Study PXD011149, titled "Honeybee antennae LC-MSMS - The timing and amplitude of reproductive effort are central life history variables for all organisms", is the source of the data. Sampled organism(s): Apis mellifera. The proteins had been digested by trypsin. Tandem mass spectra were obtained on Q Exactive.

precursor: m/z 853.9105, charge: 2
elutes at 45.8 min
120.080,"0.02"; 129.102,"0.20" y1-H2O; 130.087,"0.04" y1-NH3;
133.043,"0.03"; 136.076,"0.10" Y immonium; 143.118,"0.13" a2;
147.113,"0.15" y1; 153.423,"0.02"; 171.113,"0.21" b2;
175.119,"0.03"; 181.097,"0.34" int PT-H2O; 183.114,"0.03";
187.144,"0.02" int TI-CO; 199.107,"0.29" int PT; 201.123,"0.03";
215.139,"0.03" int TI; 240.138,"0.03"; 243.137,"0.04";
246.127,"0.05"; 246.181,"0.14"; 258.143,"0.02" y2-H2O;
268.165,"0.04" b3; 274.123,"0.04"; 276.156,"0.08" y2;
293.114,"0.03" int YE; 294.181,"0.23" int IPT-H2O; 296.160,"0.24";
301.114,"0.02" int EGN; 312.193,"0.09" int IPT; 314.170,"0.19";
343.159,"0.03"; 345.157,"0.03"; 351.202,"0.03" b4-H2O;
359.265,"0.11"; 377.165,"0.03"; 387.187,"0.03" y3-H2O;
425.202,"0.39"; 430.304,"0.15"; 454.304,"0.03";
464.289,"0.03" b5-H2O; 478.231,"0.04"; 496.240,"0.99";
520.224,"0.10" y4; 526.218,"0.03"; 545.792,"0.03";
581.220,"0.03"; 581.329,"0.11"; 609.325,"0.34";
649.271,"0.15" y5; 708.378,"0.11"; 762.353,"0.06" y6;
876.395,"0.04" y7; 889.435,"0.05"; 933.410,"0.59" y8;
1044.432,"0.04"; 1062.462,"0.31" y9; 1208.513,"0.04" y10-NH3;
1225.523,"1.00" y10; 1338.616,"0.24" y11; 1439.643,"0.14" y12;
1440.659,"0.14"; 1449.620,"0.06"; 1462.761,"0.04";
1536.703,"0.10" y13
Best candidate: GIPTIYEGNLEDEEK, 0.99
Monoisotopic mass: 1705.8047 Da
Explained intensity: 57%
Backbone bonds with an ion: 12 of 14
Organism: Apis mellifera
Observed mass: 1705.806 Da
Residues the ladder does not order: G1-I2, D12-E13